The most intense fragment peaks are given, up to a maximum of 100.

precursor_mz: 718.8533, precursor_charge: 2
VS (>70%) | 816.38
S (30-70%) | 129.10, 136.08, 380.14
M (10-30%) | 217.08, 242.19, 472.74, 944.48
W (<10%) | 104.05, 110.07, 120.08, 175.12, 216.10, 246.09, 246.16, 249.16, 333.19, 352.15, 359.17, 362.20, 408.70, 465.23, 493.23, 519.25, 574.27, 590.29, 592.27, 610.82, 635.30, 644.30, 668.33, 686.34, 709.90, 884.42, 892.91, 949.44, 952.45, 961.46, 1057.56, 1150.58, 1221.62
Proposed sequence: TDYLKPEAGETGR
Chance of being right: 99%
Mods: none | Molecular formula: C61H97N17O23 | Monoisotopic mass: 1435.6943 Da | From protein: Probable JmjC domain-containing histone demethylation protein 2C (Jmjd1c, Q69ZK6) | Residues: 1151-1163 | Protein's organism: Mus musculus | Neutral mass: 1435.692 Da | Order not shown by the fragments: P6-E7, G9-E10, T11-G12
Peaks accounted for:
  175.12 y1
  333.19 y3
  519.25 y5
  590.29 y6
  816.38 y8
  408.70 y8 2+
  944.48 y9
  472.74 y9 2+
  1057.56 y10
  610.82 y11 2+
  668.33 y12 2+
  217.08 b2
  380.14 b3
  493.23 b4
  352.15 a3
  465.23 a4
  242.19 internal LK
  136.08 imm(Y)

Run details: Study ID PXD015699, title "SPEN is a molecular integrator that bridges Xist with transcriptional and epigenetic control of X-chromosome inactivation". Sample from Mus musculus. The sample: material: nuclear extract; extract: GFP-trap immunoprecipitate. The digest was prepared with trypsin. Instrument used: Q Exactive HF-X. Fragmentation used: HCD.